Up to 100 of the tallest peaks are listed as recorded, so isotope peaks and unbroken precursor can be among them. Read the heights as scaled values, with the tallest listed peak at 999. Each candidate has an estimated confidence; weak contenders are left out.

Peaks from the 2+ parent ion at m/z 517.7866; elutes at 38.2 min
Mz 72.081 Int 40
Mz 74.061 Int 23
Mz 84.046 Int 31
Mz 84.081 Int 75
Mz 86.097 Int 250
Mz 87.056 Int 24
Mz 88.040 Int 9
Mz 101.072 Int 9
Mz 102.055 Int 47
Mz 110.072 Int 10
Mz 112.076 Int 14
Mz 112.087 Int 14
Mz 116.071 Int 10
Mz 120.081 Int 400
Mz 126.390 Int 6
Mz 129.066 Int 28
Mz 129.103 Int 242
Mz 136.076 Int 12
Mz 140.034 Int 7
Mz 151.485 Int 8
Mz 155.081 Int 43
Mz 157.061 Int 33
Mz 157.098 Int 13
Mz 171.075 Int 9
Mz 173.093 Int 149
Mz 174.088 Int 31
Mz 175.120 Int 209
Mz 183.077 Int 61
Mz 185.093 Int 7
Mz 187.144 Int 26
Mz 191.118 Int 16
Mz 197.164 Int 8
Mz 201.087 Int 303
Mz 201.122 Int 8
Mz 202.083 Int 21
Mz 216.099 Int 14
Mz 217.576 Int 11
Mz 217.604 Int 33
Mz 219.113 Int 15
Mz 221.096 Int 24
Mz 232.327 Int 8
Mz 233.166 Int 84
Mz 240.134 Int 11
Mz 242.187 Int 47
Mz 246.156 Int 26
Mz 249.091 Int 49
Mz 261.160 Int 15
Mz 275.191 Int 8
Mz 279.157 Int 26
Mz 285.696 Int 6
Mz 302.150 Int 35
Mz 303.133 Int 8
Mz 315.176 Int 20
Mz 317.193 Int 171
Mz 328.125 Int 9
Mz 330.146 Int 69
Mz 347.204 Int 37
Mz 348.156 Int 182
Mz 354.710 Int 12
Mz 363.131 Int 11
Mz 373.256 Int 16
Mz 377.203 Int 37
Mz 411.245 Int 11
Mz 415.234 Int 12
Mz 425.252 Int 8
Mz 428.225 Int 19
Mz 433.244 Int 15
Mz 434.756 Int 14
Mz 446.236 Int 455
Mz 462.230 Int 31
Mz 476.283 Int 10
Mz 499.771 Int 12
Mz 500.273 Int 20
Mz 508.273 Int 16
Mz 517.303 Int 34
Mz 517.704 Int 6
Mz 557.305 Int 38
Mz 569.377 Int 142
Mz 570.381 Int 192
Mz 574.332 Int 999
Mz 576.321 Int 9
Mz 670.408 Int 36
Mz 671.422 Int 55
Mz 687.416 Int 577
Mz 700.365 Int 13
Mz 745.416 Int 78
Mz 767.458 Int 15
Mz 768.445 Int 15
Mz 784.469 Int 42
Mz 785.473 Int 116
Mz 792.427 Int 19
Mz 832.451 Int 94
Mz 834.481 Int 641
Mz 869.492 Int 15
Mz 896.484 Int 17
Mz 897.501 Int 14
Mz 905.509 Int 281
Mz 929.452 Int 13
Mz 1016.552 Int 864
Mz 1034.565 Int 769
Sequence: EAFLKEAAR
Certainty: 99%
Calculated monoisotopic mass: 1033.5556 Da
Precursor error: +2.9 ppm
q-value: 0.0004
Source protein: Translation initiation factor eIF2B subunit beta (EIF2B2, P49770)
Protein positions: 175-183
Taxon: Homo sapiens
Neutral mass: 1033.559 Da
Fragment ions: imm E-18 84.046, imm K-17 84.081, imm L/I 86.097, a1 102.055, imm R-17 112.087, imm F 120.081, a2 173.093, y1 175.120, b2-18 183.077, int(AF-28) 191.118, b2 201.087, int(AF) 219.113, int(FL-28) 233.166, int(LK) 242.187, y2 246.156, int(FL) 261.160, y5-17^2+ 279.157, y3 317.193, b3-18 330.146, b3 348.156, y4-18 428.225, y4 446.236, y5-17 557.305, y5 574.332, y6 687.416, b6-18 700.365, y7 834.481, prec 1034.565

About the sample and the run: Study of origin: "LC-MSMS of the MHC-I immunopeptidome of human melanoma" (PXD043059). The sample is from Homo sapiens. Experimental condition: extract: MHC class I immunoprecipitated peptides. Sample preparation did not include digestion with a protease. The peptides were measured on orbitrap.